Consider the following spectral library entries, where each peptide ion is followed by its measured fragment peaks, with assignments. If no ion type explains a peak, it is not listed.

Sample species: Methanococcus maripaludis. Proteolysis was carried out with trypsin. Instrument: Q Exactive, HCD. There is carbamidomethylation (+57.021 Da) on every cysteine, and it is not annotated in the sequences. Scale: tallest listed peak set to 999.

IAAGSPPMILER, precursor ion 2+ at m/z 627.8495
	115.087 [28] <internal AA-CO>
	143.082 [60] <internal AA>
	145.061 [25] <internal GS>
	157.098 [24] <internal SP-CO>
	157.134 [424] <a2>
	167.082 [21] <internal SP-H2O>
	175.119 [115] <y1>
	185.093 [27] <internal SP>
	185.129 [627] <b2>
	198.088 [20] <internal AGS-H2O>
	200.103 [36] <internal AAG>
	216.098 [64] <internal AGS>
	224.104 [24] <internal GSP-H2O>
	242.114 [35] <internal GSP>
	256.166 [84] <b3>
	287.136 [95] <y2-NH3>
	304.162 [22] <y2>
	313.188 [25] <b4>
	372.225 [52] <a5>
	379.716 [124] <y6(2+)>
	382.209 [68] <b5-H2O>
	400.220 [25] <b5>
	417.247 [62] <y3>
	428.243 [651] <y7(2+)>
	439.238 [29] <internal PPMI>
	462.753 [84] <y8-H2O(2+)>
	491.264 [27] <y9-H2O(2+)>
	530.331 [47] <y4>
	552.322 [17] <internal PPMIL>
	562.301 [18] <y11-H2O(2+)>
	661.372 [52] <y5>
	681.366 [33] <internal PPMILE>
	758.425 [342] <y6>
	837.465 [20] <y7-H2O>
	838.452 [73] <b9>
	855.477 [999] <y7>
	942.509 [155] <y8>
	981.521 [34] <y9-H2O>
	999.531 [330] <y9>
	1052.557 [31] <y10-H2O>
	1070.569 [499] <y10>
	1141.606 [155] <y11>
P(correct): 0.99